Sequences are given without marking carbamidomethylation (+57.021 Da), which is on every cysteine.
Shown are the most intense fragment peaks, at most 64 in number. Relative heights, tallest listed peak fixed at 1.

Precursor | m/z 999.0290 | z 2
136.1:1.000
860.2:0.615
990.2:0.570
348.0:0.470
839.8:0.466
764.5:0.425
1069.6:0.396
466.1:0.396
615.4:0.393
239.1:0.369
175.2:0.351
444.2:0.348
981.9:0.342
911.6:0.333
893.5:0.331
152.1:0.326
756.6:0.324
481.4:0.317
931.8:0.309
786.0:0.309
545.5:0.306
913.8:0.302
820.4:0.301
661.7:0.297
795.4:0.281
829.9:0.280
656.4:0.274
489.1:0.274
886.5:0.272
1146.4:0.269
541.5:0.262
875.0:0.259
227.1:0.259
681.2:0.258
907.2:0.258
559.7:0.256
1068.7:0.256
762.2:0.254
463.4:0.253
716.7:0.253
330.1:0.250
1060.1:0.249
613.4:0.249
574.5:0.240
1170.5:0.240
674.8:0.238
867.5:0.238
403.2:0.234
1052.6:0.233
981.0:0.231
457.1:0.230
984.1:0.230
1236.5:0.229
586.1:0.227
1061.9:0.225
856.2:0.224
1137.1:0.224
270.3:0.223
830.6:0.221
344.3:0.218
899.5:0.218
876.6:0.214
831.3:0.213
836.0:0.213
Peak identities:
| m/z | ion |
|---|---|
| 175.2 | y1 +R |
| 899.5 | y9 |
| 1069.6 | y11 +GL |
| 615.4 | b6 |
| 541.5 | y5-H2O |
| 656.4 | y6-H2O |
| 1052.6 | y11-NH3 |
| 990.2 | precursor-H2O²⁺ |
Best match: VLDGVMEAIGLAGPDKAGQR
Estimated confidence: high
Modified residues: none
Formula: C85H145N25O28S
Monoisotopic mass: 1996.0412 Da
Cleavages seen: 4 of 19
Protein match: Histidine--tRNA ligase (hisS, A0AAX3WJ73)
Residues: 173-192
Species: Methylorubrum extorquens
Precursor neutral mass: 1996.043 Da

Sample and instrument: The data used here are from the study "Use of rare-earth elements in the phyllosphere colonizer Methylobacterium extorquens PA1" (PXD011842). Origin (species): Methylorubrum extorquens PA1. Sample conditions: strain: PA1; material: bacterial cells. Protein digestion was performed with trypsin. MS2 spectra: HCD, acquired on Orbitrap Fusion. Fragments were measured at unit resolution, so match them within 0.5 m/z.